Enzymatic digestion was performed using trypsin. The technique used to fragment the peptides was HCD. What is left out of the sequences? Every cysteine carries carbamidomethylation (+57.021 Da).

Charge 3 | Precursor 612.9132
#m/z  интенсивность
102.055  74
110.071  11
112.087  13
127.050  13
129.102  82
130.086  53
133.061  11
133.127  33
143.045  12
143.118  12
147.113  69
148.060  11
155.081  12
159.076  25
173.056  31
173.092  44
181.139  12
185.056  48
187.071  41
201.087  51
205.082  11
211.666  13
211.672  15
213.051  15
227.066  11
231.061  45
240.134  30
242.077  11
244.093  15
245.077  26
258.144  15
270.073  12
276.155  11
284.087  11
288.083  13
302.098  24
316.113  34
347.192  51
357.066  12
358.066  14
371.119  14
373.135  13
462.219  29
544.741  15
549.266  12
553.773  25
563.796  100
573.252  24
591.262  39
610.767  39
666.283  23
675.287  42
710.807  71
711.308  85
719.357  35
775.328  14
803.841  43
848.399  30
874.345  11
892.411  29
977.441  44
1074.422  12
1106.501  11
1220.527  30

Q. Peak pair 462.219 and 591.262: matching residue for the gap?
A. Spacing 129.043 -> glutamate (E), residue mass 129.043.

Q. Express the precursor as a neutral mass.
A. Result 1835.718 Da; calc: (m/z − 1.00728) × 3.

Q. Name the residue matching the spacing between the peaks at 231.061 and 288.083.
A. The gap amounts to 57.022; the matching residue is glycine (G) at residue mass 57.021.

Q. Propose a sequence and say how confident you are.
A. DN[Deamidated]GEAEDQEEKEDAEK
Certainty: 99%

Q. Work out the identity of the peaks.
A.
711.308: y12++ M+1
129.102: y1-H2O
102.055: imm. E
710.807: y12++
147.113: y1
130.086: y1-NH3
347.192: y3
201.087: EA internal
231.061: b2
977.441: y8
173.092: EA-CO internal
803.841: y14++
675.287: y11++
187.071: GE internal
610.767: y10++
591.262: y5
719.357: y6
316.113: AED internal
173.056: N[Deamidated]G internal
848.399: y7
1220.527: y10
462.219: y4
245.077: ED internal
159.076: GE-CO internal
302.098: N[Deamidated]GE internal
573.252: y5-H2O
666.283: y11-H2O++
213.051: b2-H2O
544.741: y9-NH3++
244.093: DQ internal
258.144: y2-H2O
775.328: y13++
373.135: EDQ internal
288.083: b3
270.073: b3-H2O
227.066: ED-H2O internal
284.087: N[Deamidated]GE-H2O internal
276.155: y2

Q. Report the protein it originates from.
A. SRSF protein kinase 2 (SRPK2, P78362), residues 341 to 356.

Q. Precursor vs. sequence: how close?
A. Since the calculated m/z is 612.9133, the error works out to -0.2 ppm.

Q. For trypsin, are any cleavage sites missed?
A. Missed sites: 1, after K11.

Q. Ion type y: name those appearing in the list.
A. y1, y2, y3, y4, y5, y6, y7, y8, y10, y11, y12, y13 and y14.